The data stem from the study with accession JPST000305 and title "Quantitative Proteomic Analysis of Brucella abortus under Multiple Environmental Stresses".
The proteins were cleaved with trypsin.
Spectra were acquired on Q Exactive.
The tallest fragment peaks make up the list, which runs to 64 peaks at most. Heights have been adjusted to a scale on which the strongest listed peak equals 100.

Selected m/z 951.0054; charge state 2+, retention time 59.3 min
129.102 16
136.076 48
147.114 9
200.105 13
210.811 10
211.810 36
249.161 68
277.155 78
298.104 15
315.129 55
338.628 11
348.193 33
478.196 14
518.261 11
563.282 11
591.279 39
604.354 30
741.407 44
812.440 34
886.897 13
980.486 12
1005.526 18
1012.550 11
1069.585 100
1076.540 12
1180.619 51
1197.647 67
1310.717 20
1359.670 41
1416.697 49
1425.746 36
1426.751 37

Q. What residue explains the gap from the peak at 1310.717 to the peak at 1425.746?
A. Difference 115.029, in line with aspartate (D) (residue mass 115.027).

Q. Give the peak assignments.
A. [(147.11, "y1"), (604.35, "y6"), (741.41, "y7"), (812.44, "y8"), (1012.55, "y10"), (1069.59, "y11"), (1197.65, "y12"), (1310.72, "y13"), (1425.75, "y14"), (277.16, "b2"), (348.19, "b3"), (591.28, "b5"), (129.10, "y1-H2O"), (1180.62, "y12-NH3"), (249.16, "a2"), (563.28, "a5"), (200.11, "internal AQ"), (315.13, "internal AQD"), (478.20, "internal YAQD"), (136.08, "Y immonium"), (1426.75, "y14 M+1")]

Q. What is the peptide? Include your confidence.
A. LYAQDIQGSLAHAAMLAK
Probability: 99%
Also possible: nothing close